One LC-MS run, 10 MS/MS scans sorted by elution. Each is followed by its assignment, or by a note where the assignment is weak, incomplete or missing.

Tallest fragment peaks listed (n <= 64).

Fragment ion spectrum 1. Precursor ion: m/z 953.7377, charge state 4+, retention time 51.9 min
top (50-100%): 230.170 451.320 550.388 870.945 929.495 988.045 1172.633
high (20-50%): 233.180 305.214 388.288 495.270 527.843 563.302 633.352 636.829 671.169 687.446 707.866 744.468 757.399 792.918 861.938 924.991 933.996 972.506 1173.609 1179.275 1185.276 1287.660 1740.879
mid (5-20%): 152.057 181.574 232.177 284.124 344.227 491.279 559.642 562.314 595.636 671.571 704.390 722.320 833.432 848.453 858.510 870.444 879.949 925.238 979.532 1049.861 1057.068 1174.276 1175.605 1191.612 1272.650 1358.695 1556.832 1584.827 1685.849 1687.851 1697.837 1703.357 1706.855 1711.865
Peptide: [TMTpro]-GEAAAERPGEAAVASS[Phospho]PSK[TMTpro]ANGQENGHVK[TMTpro]
Confidence in the match: fair, 80%
Fragment ions:
| m/z | ion |
|---|---|
| 451.32 | y1 |
| 870.95 | b16-H3PO4++ |
| 550.39 | y2 |
| 1172.63 | y8 |
| 744.47 | y4 |
| 757.40 | b13++ |
| 687.45 | y3 |
| 495.27 | b7++ |
| 305.21 | tag ion |
| 792.92 | b14++ |
| 707.87 | b12++ |
| 633.35 | b4 |
| 1740.88 | b16-H3PO4 |
| 972.51 | b7-NH3 |
| 636.83 | b10++ |
| 563.30 | b9-H2O++ |
| 562.31 | b3 |
| 1584.83 | b14 |
| 833.43 | b6 |
| 491.28 | b2 |
| 704.39 | b5 |
| 284.12 | internal PGE |
| 344.23 | y3++ |
| 858.51 | y5 |
| 1272.65 | b10 |
| 1556.83 | a14 |

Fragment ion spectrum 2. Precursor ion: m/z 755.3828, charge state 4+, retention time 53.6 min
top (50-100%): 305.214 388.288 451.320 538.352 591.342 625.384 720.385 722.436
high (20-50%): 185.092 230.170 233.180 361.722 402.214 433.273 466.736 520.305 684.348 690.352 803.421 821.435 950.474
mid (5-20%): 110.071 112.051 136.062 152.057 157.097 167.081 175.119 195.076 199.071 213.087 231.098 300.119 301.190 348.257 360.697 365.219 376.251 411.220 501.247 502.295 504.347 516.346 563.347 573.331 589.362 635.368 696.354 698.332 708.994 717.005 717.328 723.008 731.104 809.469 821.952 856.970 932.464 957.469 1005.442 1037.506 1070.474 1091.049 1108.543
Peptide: [TMTpro]-AGSAETESATK[TMTpro]AS[Phospho]TDNSPSSK[TMTpro]
Confidence in the match: tentative, 45%
Alternatives: [TMTpro]-AGSAETESATK[TMTpro]AST[Phospho]DNSPSSK[TMTpro] (speculative, 35%); [TMTpro]-AGSAETESATK[TMTpro]ASTDNS[Phospho]PSSK[TMTpro] (speculative, 10%)
From protein: Neuromodulin (GAP43, P17677) | Protein's organism: Homo sapiens
Fragment ions (top candidate):
| m/z | ion |
|---|---|
| 722.44 | y4 |
| 625.38 | y3 |
| 720.39 | b5 |
| 591.34 | b4 |
| 538.35 | y2 |
| 305.21 | tag ion |
| 451.32 | y1 |
| 520.31 | b3 |
| 361.72 | y4++ |
| 690.35 | y14+++ |
| 821.44 | b6 |
| 803.42 | b6-H2O |
| 950.47 | b7 |
| 185.09 | internal SP |
| 433.27 | b2 |
| 376.25 | b1 |
| 809.47 | y5 |
| 502.30 | b3-H2O |
| 157.10 | internal SP-CO |
| 563.35 | a4 |
| 504.35 | internal K[TMTpro]A |
| 856.97 | b12++ |
| 1037.51 | b8 |
| 1108.54 | b9 |
| 213.09 | internal ET-H2O |
| 167.08 | internal SP-H2O |
| 573.33 | b4-H2O |
| 231.10 | internal ET |
| 348.26 | a1 |
| 932.46 | b7-H2O |

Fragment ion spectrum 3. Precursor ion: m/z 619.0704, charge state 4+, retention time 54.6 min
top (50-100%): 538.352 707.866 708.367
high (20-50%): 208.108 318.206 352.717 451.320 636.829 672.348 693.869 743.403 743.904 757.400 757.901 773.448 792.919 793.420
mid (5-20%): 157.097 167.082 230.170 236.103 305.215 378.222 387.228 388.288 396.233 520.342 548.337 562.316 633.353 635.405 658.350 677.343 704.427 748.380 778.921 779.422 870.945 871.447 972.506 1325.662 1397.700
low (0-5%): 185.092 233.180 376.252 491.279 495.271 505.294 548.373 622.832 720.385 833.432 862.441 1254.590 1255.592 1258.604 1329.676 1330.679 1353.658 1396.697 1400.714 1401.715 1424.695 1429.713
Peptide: [TMTpro]-GEAAAERPGEAAVASS[Phospho]PSK[TMTpro]
Confidence in the match: firm, 98%
Elemental formula: C89[13C]14H172N25[15N]4O38P | Intensity explained: 69% | From protein: Myristoylated alanine-rich C-kinase substrate (MARCKS, P29966) | Protein's organism: Homo sapiens | Residues whose order the peaks leave open: G1-E2, A5-E6, P8-E10, S15-S16
Fragment ions:
| m/z | ion |
|---|---|
| 708.37 | b12++ iso1 |
| 707.87 | b12++ |
| 538.35 | y2 |
| 757.90 | b13++ iso1 |
| 451.32 | y1 |
| 757.40 | b13++ |
| 672.35 | b11++ |
| 793.42 | b14++ iso1 |
| 636.83 | b10++ |
| 352.72 | y4-H3PO4++ |
| 318.21 | y3++ |
| 792.92 | b14++ |
| 635.41 | y3 |
| 871.45 | b16-H3PO4++ iso1 |
| 305.22 | tag ion |
| 396.23 | y5-H3PO4++ |
| 870.95 | b16-H3PO4++ |
| 704.43 | y4-H3PO4 |
| 562.32 | b3 |
| 520.34 | y2-H2O |
| 1397.70 | b12-NH3 |
| 633.35 | b4 |
| 972.51 | b7-NH3 |
| 167.08 | internal PS-H2O |
| 157.10 | internal PS-CO |
| 185.09 | internal PS |
| 491.28 | b2 |
| 495.27 | b7++ |
| 833.43 | b6 |

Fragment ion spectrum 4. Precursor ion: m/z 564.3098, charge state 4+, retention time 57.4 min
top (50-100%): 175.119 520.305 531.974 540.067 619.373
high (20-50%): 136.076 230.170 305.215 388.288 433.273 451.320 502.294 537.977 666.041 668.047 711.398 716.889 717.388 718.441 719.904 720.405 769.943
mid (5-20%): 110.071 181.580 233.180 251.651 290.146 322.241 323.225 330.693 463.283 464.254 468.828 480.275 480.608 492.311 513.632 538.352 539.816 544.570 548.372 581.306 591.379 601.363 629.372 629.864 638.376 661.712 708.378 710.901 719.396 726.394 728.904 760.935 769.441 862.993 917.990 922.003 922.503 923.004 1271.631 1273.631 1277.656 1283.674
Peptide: [TMTpro]-QSVVYGGK[TMTpro]S[Phospho]TIRDR
Confidence in the match: good, 90%
Alternatives: [TMTpro]-QSVVYGGK[TMTpro]ST[Phospho]IRDR (speculative, 10%)
Elemental formula: C82[13C]14H163N24[15N]4O31P | Intensity explained: 45% | From protein: U4/U6 small nuclear ribonucleoprotein Prp31 (PRPF31, Q8WWY3) | Protein's organism: Homo sapiens | Residues whose order the peaks leave open: Y5-S9, T10-R12
Fragment ions (top candidate):
| m/z | ion |
|---|---|
| 520.31 | b2 |
| 175.12 | y1 |
| 619.37 | b3 |
| 305.22 | tag ion |
| 433.27 | b1 |
| 136.08 | Imm-Y |
| 720.41 | y10-H3PO4++ iso1 |
| 719.90 | y10-H3PO4++ |
| 502.29 | b2-H2O |
| 718.44 | b4 |
| 769.94 | y11-H3PO4++ iso1 |
| 591.38 | a3 |
| 638.38 | y9-H3PO4++ |
| 769.44 | y11-H3PO4++ |
| 601.36 | b3-H2O |
| 330.69 | y5++ |
| 539.82 | precursor-H3PO4++++ |
| 290.15 | y2 |
| 492.31 | a2 |

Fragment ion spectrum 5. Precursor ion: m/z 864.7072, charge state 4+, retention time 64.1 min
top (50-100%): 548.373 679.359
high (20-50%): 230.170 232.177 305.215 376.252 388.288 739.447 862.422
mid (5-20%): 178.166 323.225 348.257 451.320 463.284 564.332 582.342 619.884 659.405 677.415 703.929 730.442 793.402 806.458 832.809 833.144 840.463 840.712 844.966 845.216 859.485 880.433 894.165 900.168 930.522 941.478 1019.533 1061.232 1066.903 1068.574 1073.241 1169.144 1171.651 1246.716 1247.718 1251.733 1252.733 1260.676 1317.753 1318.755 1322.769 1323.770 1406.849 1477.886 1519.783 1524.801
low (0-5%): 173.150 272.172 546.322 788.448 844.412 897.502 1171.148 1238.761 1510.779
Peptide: [TMTpro]-ASTDNSPS[Phospho]SK[TMTpro]AEDAPAK[TMTpro]EEPK[TMTpro]
Confidence in the match: tentative, 40%
Alternatives: [TMTpro]-ASTDNSPSS[Phospho]K[TMTpro]AEDAPAK[TMTpro]EEPK[TMTpro] (speculative, 35%); [TMTpro]-ASTDNS[Phospho]PSSK[TMTpro]AEDAPAK[TMTpro]EEPK[TMTpro] (speculative, 20%)
From protein: Neuromodulin (GAP43, P17677) | Protein's organism: Homo sapiens
Fragment ions (top candidate):
| m/z | ion |
|---|---|
| 548.37 | y2 |
| 679.36 | b4 |
| 862.42 | b6-H2O |
| 305.22 | tag ion |
| 376.25 | b1 |
| 739.45 | y8++ |
| 703.93 | y7++ |
| 463.28 | b2 |
| 564.33 | b3 |
| 451.32 | y1 |
| 793.40 | b5 |
| 806.46 | y4 |
| 677.42 | y3 |
| 659.41 | y3-H2O |
| 348.26 | a1 |
| 1406.85 | y7 |
| 859.49 | internal PAK[TMTpro]EE |
| 619.88 | y5++ |
| 1477.89 | y8 |
| 730.44 | y8-H2O++ |
| 880.43 | b6 |
| 546.32 | b3-H2O |
| 1238.76 | y5 |
| 788.45 | y4-H2O |

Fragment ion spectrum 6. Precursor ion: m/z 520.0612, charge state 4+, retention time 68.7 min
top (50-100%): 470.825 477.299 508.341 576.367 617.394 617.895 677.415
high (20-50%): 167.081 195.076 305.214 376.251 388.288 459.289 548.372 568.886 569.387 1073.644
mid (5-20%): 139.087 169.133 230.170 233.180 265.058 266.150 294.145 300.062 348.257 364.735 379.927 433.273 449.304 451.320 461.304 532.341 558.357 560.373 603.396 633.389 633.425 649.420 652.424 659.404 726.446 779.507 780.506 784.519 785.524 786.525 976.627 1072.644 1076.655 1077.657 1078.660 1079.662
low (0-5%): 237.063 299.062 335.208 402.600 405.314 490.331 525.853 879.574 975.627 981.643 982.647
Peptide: [TMTpro]-ATVTPS[Phospho]PVK[TMTpro]GK[TMTpro]
Confidence in the match: firm, 99%
Elemental formula: C72[13C]21H161N16[15N]6O27P | Intensity explained: 54% | From protein: Nuclear ubiquitous casein and cyclin-dependent kinase substrate 1 (NUCKS1, Q9H1E3) | Protein's organism: Homo sapiens | Residues whose order the peaks leave open: P5-S6, P7-V8
Fragment ions:
| m/z | ion |
|---|---|
| 477.30 | b2 |
| 470.83 | y3++ |
| 576.37 | b3 |
| 508.34 | y2 |
| 677.42 | b4 |
| 376.25 | b1 |
| 305.21 | tag ion |
| 569.39 | y5++ iso1 |
| 548.37 | a3 |
| 568.89 | y5++ |
| 459.29 | b2-H2O |
| 558.36 | b3-H2O |
| 265.06 | internal PS[Phospho] |
| 451.32 | y1 |
| 348.26 | a1 |
| 659.40 | b4-H2O |
| 603.40 | y6-H3PO4++ |
| 649.42 | a4 |
| 449.30 | a2 |
| 560.37 | y5-NH3++ |
| 237.06 | internal PS[Phospho]-CO |
| 490.33 | y2-H2O |

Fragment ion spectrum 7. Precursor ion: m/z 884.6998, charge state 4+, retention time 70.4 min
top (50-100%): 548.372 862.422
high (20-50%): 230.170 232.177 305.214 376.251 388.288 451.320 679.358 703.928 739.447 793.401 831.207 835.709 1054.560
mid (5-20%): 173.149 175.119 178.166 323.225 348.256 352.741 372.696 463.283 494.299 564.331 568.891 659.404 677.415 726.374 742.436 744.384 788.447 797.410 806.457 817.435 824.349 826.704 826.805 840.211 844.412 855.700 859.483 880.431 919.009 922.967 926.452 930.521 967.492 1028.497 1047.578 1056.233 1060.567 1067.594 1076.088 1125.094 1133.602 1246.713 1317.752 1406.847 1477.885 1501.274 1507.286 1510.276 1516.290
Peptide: [TMTpro]-ASTDNSPS[Phospho]S[Phospho]K[TMTpro]AEDAPAK[TMTpro]EEPK[TMTpro]
Confidence in the match: tentative, 45%
Alternatives: [TMTpro]-ASTDNS[Phospho]PSS[Phospho]K[TMTpro]AEDAPAK[TMTpro]EEPK[TMTpro] (speculative, 25%); [TMTpro]-ASTDNS[Phospho]PS[Phospho]SK[TMTpro]AEDAPAK[TMTpro]EEPK[TMTpro] (speculative, 25%)
From protein: Neuromodulin (GAP43, P17677) | Protein's organism: Homo sapiens
Fragment ions (top candidate):
| m/z | ion |
|---|---|
| 862.42 | b6-H2O |
| 548.37 | y2 |
| 305.21 | tag ion |
| 679.36 | b4 |
| 376.25 | b1 |
| 793.40 | b5 |
| 739.45 | y8++ |
| 451.32 | y1 |
| 703.93 | y7++ |
| 806.46 | y4 |
| 1406.85 | y7 |
| 659.40 | y3-H2O |
| 348.26 | a1 |
| 677.42 | y3 |
| 859.48 | internal PAK[TMTpro]EE |
| 463.28 | b2 |
| 880.43 | b6 |
| 742.44 | y12+++ |
| 1477.89 | y8 |
| 788.45 | y4-H2O |
| 564.33 | b3 |

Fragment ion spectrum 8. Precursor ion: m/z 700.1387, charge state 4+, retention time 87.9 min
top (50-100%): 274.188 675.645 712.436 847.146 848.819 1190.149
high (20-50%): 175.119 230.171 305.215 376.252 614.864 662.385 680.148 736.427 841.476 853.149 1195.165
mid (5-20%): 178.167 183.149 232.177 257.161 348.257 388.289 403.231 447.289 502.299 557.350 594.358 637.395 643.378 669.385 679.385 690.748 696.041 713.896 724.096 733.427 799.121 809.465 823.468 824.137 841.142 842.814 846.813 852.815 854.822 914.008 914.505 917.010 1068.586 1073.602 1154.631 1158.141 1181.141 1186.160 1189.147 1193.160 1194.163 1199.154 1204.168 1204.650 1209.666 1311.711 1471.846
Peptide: [TMTpro]-AAFSK[TMTpro]DES[Phospho]K[TMTpro]EPIVEVR
Confidence in the match: firm, 99%
Elemental formula: C103[13C]21H205N24[15N]6O39P | Intensity explained: 46% | From protein: Neural cell adhesion molecule 1 (NCAM1, P13591) | Protein's organism: Homo sapiens | Residues whose order the peaks leave open: S4-K5, P11-I12
Fragment ions:
| m/z | ion |
|---|---|
| 274.19 | y2 |
| 675.65 | precursor-H3PO4++++ |
| 712.44 | y6 |
| 175.12 | y1 |
| 614.86 | b6++ |
| 841.48 | y7 |
| 736.43 | y10-H3PO4++ |
| 305.22 | tag ion |
| 376.25 | b1 |
| 447.29 | b2 |
| 1189.15 | b13-H2O++ |
| 403.23 | y3 |
| 594.36 | b3 |
| 502.30 | y4 |
| 637.40 | y8++ |
| 557.35 | b5++ |
| 823.47 | y7-H2O |
| 713.90 | b8-H3PO4++ |
| 257.16 | y2-NH3 |
| 696.04 | b10+++ |
| 679.39 | b7++ |
| 1471.85 | y10-H3PO4 |
| 348.26 | a1 |

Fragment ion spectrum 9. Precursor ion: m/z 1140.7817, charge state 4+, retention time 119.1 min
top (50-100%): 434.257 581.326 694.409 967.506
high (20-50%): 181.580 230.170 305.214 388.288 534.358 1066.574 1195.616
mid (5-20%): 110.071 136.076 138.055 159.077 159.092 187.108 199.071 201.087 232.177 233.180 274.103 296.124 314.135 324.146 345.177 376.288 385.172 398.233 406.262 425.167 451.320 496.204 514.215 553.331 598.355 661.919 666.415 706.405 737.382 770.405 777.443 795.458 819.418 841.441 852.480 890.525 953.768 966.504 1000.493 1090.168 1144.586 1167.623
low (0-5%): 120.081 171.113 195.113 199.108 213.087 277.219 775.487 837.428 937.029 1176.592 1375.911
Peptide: [TMTpro]-EFITGDVEPTDAESEWHS[Phospho]ENEEEEK[TMTpro]LAGDM[Oxidation]K[TMTpro]
Confidence in the match: tentative, 55%
Alternatives: [TMTpro]-EFITGDVEPTDAES[Phospho]EWHSENEEEEK[TMTpro]LAGDM[Oxidation]K[TMTpro] (speculative, 25%); [TMTpro]-EFITGDVEPT[Phospho]DAESEWHSENEEEEK[TMTpro]LAGDM[Oxidation]K[TMTpro] (speculative, 10%)
From protein: Nucleosome assembly protein 1-like 4 (NAP1L4, Q99733) | Protein's organism: Homo sapiens
Fragment ions (top candidate):
| m/z | ion |
|---|---|
| 967.51 | b6 |
| 581.33 | b2 |
| 434.26 | b1 |
| 694.41 | b3 |
| 1195.62 | b8 |
| 305.21 | tag ion |
| 1066.57 | b7 |
| 534.36 | y2-CH4SO |
| 795.46 | b4 |
| 274.10 | internal TGD |
| 706.41 | y4-CH4SO |
| 777.44 | b4-H2O |
| 314.14 | internal PTD |
| 451.32 | y1 |
| 553.33 | a2 |
| 666.42 | a3 |
| 385.17 | internal PTDA |
| 406.26 | a1 |
| 110.07 | Imm-H |
| 159.09 | Imm-W |
| 324.15 | internal WH |
| 514.22 | internal PTDAE |
| 890.53 | y6-CH4SO |
| 296.12 | internal PTD-H2O |
| 1167.62 | a8 |
| 598.36 | y2 |
| 841.44 | y5 |
| 770.41 | y4 |
| 159.08 | internal TG |
| 852.48 | b5 |
| 201.09 | internal AE |
| 1176.59 | y15-H3PO4++ |
| 199.11 | internal PT |
| 120.08 | Imm-F |
| 171.11 | internal PT-CO |

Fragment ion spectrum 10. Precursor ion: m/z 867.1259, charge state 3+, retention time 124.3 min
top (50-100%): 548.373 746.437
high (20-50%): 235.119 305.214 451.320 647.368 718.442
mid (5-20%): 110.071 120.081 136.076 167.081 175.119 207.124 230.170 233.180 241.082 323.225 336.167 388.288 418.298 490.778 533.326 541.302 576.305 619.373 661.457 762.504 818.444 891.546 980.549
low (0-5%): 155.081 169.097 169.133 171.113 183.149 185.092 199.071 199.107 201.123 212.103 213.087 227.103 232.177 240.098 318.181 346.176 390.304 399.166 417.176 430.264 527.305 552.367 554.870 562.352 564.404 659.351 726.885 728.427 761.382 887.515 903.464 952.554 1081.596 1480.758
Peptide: [TMTpro]-LDNVPHTPSSY[Phospho]IETLPK[TMTpro]
Confidence in the match: tentative, 40%
Alternatives: [TMTpro]-LDNVPHTPSS[Phospho]YIETLPK[TMTpro] (speculative, 35%); [TMTpro]-LDNVPHTPS[Phospho]SYIETLPK[TMTpro] (speculative, 20%)
From protein: Nucleosome assembly protein 1-like 4 (NAP1L4, Q99733) | Protein's organism: Homo sapiens
Fragment ions (top candidate):
| m/z | ion |
|---|---|
| 548.37 | y2 |
| 746.44 | b4 |
| 647.37 | b3 |
| 451.32 | y1 |
| 305.21 | tag ion |
| 235.12 | internal PH |
| 718.44 | a4 |
| 533.33 | b2 |
| 207.12 | internal PH-CO |
| 110.07 | Imm-H |
| 490.78 | b6++ |
| 661.46 | y3 |
| 418.30 | b1 |
| 541.30 | b7++ |
| 762.50 | y4 |
| 136.08 | Imm-Y |
| 980.55 | b6 |
| 167.08 | internal PS-H2O |
| 891.55 | y5 |
| 336.17 | internal PHT |
| 619.37 | a3 |
| 199.11 | internal TP |
| 185.09 | internal PS |
| 1081.60 | b7 |
| 171.11 | internal TP-CO |
| 390.30 | a1 |
| 952.55 | a6 |
| 728.43 | b4-H2O |

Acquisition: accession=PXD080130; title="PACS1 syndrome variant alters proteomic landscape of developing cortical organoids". The sample is from Homo sapiens. Conditions of this sample: material: cortical organoids. Proteins were proteolysed with trypsin. Which instrument and fragmentation? Orbitrap Fusion Lumos and HCD.